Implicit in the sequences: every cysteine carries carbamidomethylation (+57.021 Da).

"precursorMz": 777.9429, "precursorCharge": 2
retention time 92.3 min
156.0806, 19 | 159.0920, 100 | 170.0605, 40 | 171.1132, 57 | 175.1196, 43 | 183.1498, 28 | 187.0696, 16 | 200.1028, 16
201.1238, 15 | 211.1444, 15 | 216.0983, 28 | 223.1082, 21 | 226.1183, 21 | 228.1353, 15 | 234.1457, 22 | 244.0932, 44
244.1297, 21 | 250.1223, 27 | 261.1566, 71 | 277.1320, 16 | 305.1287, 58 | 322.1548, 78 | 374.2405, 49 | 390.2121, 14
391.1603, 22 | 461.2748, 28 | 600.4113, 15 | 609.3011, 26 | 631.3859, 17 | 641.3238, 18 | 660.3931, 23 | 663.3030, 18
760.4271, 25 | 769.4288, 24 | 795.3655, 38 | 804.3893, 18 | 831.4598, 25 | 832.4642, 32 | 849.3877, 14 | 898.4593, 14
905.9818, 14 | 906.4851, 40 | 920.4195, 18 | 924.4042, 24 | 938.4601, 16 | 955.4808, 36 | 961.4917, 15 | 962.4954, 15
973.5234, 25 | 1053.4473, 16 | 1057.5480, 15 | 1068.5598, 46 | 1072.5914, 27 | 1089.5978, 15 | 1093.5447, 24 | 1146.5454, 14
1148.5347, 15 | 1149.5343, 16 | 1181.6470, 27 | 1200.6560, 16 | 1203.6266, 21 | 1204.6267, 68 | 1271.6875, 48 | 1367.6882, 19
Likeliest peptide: [Acetyl]-KLAQVEEDLILNK (medium, 80%)
Neutral mass: 1553.871 Da
Fragment assignments:
171.1132: b1
244.1297: y2-NH3
261.1566: y2
374.2405: y3
600.4113: y5
769.4288: prec-NH3²⁺
955.4808: b8
973.5234: y8
1068.5598: b9
1072.5914: y9
1181.6470: b10
1200.6560: y10
1271.6875: y11

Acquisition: The sample was sourced from Bombyx mori. Recorded for this sample: material: whole animal; time: pupa, day 3 post-pupation; stage: pupa. Cleavage enzyme: trypsin. Fragmentation by HCD; spectra measured on Orbitrap Exploris 480.